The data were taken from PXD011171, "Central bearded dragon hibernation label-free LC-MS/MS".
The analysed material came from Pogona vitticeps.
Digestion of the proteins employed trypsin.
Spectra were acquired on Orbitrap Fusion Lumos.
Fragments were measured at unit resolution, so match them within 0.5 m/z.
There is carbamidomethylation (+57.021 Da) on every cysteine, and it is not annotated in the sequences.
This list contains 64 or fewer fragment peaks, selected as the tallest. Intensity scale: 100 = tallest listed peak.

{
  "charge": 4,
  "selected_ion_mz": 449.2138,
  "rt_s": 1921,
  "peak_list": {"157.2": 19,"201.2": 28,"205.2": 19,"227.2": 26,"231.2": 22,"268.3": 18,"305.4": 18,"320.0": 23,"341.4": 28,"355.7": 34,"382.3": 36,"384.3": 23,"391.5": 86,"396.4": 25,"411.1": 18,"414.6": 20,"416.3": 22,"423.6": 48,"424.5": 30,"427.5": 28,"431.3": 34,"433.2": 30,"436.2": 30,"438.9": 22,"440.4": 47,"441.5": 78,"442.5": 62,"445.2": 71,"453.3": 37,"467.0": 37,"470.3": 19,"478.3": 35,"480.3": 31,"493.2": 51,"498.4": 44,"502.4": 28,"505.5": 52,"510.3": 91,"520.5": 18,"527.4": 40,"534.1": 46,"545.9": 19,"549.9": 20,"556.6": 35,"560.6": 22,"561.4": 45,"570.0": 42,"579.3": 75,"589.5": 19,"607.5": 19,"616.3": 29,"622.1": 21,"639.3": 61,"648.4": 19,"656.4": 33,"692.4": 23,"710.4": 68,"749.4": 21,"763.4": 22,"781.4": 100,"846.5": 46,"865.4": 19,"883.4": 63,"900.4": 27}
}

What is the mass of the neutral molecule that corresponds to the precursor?
Subtract 1.00728 from the m/z and multiply the result by 4: 1792.826 Da.

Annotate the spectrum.
341.4 [y3], 478.3 [y4], 579.3 [y5], 710.4 [y6], 781.4 [y7], 505.5 [y9++], 570.0 [y10++], 470.3 [b4], 527.4 [b5], 656.4 [b6], 900.4 [b8], 692.4 [y6-H2O], 763.4 [y7-H2O], 438.9 [y8-H2O++], 268.3 [b2-NH3]

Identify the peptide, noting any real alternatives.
{"QRQGGEEDIAMTHGHK": "99%"}

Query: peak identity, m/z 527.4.
m/z 527.4 is due to b5, that is, the first 5 residues (QRQGG), charge 1+.

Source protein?
Septin (SEPT2, A0A6J0T064), residues 347 to 362 (other genes whose proteins hold it: 1).

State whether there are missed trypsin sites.
After R2; 1 in total.